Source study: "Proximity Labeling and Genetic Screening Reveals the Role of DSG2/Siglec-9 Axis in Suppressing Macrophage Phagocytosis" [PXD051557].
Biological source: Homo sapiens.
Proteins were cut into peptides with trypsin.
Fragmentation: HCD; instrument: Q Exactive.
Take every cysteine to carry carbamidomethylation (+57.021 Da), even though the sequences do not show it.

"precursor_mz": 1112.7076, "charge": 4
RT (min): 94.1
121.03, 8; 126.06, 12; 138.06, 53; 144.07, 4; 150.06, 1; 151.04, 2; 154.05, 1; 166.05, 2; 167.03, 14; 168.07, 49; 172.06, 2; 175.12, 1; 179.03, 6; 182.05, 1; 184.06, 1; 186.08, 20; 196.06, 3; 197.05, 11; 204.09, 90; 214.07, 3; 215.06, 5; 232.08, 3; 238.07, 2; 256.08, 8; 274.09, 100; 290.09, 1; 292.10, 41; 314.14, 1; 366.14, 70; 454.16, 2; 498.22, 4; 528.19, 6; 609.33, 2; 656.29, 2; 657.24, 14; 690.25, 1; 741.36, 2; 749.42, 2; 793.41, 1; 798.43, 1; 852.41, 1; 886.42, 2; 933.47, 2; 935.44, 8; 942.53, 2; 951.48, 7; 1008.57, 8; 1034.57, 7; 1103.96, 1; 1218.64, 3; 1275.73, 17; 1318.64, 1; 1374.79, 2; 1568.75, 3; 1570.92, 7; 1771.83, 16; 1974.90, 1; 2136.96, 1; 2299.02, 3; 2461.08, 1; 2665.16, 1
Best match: unassigned
Observed mass: 4446.801 Da